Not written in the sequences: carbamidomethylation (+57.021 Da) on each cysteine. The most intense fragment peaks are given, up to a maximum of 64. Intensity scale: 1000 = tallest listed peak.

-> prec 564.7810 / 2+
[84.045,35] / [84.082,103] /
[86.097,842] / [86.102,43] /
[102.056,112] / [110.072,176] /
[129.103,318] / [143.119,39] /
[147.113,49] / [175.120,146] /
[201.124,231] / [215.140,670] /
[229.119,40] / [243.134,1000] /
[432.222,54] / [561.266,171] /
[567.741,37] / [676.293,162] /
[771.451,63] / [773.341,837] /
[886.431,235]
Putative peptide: LELPDEQER
Reliability: 99%
Alternatives: none
Formula: C47H77N13O19; Calculated mass: 1127.5459 Da; Backbone bonds with an ion: 6 of 8; Neutral mass: 1127.547 Da; Order not shown by the fragments: L1-E2, Q7-E8
What each peak is: 84.05: imm. E-H2O, 86.10: imm. L/I, 102.06: imm. E, 175.12: y1, 215.14: a2, 243.13: b2, 432.22: y3, 561.27: y4, 676.29: y5, 773.34: y6, 886.43: y7

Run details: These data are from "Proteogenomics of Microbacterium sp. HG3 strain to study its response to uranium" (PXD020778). Biological source: Microbacterium sp. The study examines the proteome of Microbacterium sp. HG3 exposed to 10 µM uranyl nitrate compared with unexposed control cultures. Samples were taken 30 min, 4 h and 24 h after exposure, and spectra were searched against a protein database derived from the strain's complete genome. Sample conditions: strain: HG3. The protein sample was treated with trypsin for digestion. Spectrometer: Q Exactive HF.